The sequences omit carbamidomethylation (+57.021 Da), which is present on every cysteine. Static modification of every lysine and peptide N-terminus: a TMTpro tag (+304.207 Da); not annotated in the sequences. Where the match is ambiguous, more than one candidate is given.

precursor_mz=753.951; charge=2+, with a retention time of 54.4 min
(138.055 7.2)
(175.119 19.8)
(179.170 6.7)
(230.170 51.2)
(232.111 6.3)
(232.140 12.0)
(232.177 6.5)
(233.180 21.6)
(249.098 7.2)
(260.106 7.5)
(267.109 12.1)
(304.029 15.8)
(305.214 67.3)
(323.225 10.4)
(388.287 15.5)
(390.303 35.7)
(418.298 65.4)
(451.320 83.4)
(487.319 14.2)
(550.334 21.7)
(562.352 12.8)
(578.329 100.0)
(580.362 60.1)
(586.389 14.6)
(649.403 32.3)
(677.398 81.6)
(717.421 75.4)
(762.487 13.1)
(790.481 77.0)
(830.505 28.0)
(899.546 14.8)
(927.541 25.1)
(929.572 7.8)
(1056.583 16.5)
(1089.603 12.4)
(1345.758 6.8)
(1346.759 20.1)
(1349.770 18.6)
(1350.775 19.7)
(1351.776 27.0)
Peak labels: [(232.111, "internal-CV-CO"), (249.098, "internal-HE-H2O"), (260.106, "internal-CV"), (267.109, "internal-HE"), (305.214, "cleaved tag"), (390.303, "a1"), (418.298, "b1"), (451.320, "y1"), (550.334, "a2"), (562.352, "y2-H2O"), (578.329, "b2"), (580.362, "y2"), (649.403, "a3"), (677.398, "b3"), (717.421, "y3"), (762.487, "a4"), (790.481, "b4"), (830.505, "y4"), (899.546, "a5"), (927.541, "b5"), (929.572, "y5"), (1056.583, "b6"), (1089.603, "y6")]
Assignment: LCVLHEK
Assignment confidence: confident
Theoretical neutral mass: 1505.8885 Da | Cleavages seen: 6 of 6 | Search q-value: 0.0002 | Precursor neutral mass: 1505.887 Da

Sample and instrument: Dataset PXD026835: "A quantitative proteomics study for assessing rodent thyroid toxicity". Organism of origin: Rattus norvegicus. Sample conditions: strain: Wistar (RjHan:WI), male; material: liver; fraction: 2. The proteins had been digested by trypsin. Note that the data were acquired on Q Exactive HF with HCD fragmentation.